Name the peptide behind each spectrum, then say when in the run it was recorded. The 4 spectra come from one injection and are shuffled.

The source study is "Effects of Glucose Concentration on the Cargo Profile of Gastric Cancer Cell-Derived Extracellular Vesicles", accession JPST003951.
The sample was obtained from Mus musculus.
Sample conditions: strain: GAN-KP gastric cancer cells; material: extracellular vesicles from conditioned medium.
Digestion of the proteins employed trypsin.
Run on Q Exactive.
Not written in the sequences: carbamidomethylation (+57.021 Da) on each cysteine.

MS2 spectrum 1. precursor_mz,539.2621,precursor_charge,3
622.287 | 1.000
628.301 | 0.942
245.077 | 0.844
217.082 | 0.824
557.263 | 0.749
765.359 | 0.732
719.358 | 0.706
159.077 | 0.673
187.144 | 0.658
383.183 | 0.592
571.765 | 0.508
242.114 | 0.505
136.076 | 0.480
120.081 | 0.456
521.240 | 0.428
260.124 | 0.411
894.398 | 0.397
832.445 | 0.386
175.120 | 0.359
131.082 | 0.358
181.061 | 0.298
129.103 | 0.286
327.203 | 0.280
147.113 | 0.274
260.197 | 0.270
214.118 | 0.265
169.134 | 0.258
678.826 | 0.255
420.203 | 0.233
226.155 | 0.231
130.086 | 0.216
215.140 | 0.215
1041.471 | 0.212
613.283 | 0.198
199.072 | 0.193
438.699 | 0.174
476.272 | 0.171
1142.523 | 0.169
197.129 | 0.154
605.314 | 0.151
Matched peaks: y1 +R = 175.120; y3 +NM = 420.203; y4 +H = 557.263; y5 +A = 628.301; y6 +H = 765.359; y6++ = 383.183; y7 +E = 894.398; y8 +F = 1041.471; y8++ = 521.240; y9 +T = 1142.523; y9++ = 571.765; y10++ +T = 622.287; y11++ +I = 678.826; b2 +TG = 159.077; b3 +T = 260.124; y7-H2O++ = 438.699; y10-H2O++ = 613.283; b3-H2O = 242.114; a2 = 131.082; int(TI-CO) = 187.144; int(TI-H2O) = 197.129; int(TI) = 215.140; Imm-F = 120.081
Assignment: TGTITTFEHAHNMR (0.99)
Retention time: 15.6 min

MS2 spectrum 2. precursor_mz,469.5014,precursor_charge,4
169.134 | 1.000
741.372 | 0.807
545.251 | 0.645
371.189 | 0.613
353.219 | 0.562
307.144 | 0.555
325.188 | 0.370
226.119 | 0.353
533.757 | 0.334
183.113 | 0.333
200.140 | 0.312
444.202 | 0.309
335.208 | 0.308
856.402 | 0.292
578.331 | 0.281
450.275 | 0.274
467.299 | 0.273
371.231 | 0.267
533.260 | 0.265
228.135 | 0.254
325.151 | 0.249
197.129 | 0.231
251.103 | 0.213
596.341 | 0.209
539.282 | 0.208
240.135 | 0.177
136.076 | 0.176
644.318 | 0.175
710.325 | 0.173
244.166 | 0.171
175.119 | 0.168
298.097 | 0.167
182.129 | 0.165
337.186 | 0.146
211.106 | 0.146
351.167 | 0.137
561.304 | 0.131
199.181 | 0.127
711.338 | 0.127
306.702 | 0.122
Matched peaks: y2 +CK = 307.144; y3 +H = 444.202; y4 +T = 545.251; y5 +V = 644.318; y6 +P = 741.372; y6++ = 371.189; y7 +D = 856.402; b3 +EKL = 371.231; b5 +PQ = 596.341; y9-H2O++ = 533.260; y9-NH3++ = 533.757; b2-H2O = 240.135; b3-H2O = 353.219; b4-H2O = 450.275; b5-H2O = 578.331; int(PV-CO) = 169.134; int(PV) = 197.129; int(VQ-CO) = 200.140; int(PQ) = 226.119; int(VQ) = 228.135; int(HC) = 298.097; int(QPV) = 325.188; int(KLPQ) = 467.299; int(PVQVD) = 539.282
Assignment: EKLPQPVQVDPVTHCK (0.99)
Retention time: 22.6 min

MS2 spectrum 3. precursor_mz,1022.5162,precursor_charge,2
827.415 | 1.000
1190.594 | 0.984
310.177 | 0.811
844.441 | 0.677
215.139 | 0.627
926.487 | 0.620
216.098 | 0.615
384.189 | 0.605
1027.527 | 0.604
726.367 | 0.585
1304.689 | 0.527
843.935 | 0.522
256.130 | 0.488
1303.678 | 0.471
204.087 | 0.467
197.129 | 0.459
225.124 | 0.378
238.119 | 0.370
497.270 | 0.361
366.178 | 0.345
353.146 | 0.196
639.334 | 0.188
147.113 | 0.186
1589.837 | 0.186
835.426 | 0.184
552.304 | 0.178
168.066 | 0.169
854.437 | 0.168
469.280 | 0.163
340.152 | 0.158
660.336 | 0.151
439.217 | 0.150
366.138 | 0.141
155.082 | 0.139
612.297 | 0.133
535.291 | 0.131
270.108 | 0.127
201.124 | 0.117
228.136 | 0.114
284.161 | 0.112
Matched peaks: y1 +K = 147.113; y2 +Y = 310.177; y3 +E = 439.217; y4 +L = 552.304; y5 +S = 639.334; y6 +S = 726.367; y7 +T = 827.415; y8 +V = 926.487; y9 +T = 1027.527; y10 +Y = 1190.594; y11 +L = 1303.678; y15++ = 843.935; b8 = 854.437; y15-NH3++ = 835.426; b2-H2O = 225.124; b3-H2O = 340.152; a2 = 215.139; int(PG) = 155.082; int(TV) = 201.124; int(PGT-H2O) = 238.119; int(PGT) = 256.130; int(DPG) = 270.108; int(PGTQ) = 384.189; int(PGTQL) = 497.270; int(PGTQLY) = 660.336; y15++ isotope = 844.441; y11 isotope = 1304.689
Assignment: EIDPGTQLYTVTSSLEYK (0.99)
Retention time: 53.7 min

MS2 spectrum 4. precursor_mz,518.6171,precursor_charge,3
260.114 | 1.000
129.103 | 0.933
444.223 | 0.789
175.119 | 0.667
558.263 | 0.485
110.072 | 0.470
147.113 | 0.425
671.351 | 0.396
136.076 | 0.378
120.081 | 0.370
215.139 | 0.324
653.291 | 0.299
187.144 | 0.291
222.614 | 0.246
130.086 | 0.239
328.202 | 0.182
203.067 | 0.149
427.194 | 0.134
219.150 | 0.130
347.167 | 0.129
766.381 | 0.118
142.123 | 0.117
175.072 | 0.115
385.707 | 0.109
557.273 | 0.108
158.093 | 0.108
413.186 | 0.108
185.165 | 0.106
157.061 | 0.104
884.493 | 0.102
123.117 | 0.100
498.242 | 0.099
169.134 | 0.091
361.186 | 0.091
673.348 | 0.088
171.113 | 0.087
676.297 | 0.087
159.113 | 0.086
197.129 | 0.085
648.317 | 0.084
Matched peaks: y1 +R = 175.119; y3 +GD = 347.167; y4 +P = 444.223; y4++ = 222.614; y5 +N = 558.263; y6 +L = 671.351; b2 +LT = 215.139; b6 = 673.348; b7++ +P = 385.707; y1-NH3 = 158.093; y4-NH3 = 427.194; b2-H2O = 197.129; a2 = 187.144
Assignment: LTSKNEPLLNPGDR (0.99)
Retention time: 18.4 min